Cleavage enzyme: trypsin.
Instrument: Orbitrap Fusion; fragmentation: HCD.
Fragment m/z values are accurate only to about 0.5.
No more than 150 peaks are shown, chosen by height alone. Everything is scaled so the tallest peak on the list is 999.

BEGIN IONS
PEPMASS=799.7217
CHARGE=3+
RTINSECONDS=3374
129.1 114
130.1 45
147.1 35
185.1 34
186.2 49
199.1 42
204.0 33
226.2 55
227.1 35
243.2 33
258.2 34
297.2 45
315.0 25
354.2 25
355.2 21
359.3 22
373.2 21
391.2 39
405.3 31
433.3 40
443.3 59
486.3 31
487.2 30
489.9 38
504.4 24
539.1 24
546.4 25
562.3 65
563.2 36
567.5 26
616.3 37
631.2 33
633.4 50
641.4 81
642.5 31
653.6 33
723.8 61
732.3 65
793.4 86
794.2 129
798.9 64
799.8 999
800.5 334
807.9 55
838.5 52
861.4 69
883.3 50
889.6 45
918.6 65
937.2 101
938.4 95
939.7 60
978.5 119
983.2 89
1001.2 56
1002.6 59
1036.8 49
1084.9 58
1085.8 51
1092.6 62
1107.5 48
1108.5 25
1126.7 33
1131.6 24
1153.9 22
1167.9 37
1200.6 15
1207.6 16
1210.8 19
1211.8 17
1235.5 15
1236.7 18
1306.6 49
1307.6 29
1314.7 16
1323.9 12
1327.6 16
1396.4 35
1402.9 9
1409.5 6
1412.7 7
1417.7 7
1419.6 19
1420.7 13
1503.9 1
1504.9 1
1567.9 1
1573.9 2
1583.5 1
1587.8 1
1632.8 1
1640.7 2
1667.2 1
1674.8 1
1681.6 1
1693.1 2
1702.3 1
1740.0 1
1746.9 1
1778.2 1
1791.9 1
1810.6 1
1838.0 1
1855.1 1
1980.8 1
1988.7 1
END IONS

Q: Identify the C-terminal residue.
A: K = lysine.

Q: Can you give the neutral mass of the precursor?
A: The expression (m/z − 1.00728) × 3 evaluates to 2396.143 Da.

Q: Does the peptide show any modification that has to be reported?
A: Yes, it is modified: cyclisation to pyroglutamate on the N-terminus.

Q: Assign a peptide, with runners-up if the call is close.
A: [-17.0265]-QALHEAVEMDQAIGKAGAMTSQK
Match probability: 99%

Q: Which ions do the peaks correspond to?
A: y1-H2O at 129.1, y1 at 147.1, y2-NH3 at 258.2, a4 at 405.3, b4 at 433.3, y10(2+) at 489.9, y11(2+) at 546.4, b5 at 562.3, b6-NH3 at 616.3, b6 at 633.4, b12(2+) at 653.6, b7 at 732.3, y8 at 793.4, b16(2+) at 838.5, b8 at 861.4, y17(2+) at 883.3, y18(2+) at 918.6, y10 at 978.5, y19(2+) at 983.2, b10 at 1107.5, b10+i at 1108.5, b11 at 1235.5, b12 at 1306.6, b12+i at 1307.6, b13 at 1419.6, b13+i at 1420.7

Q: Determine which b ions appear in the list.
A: b4, b5, b6, b7, b8, b10, b11, b12, b13 and b16.

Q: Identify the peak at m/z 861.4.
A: The ion b8 gives the peak at m/z 861.4; it corresponds to the first 8 residues (QALHEAVE), charge 1+.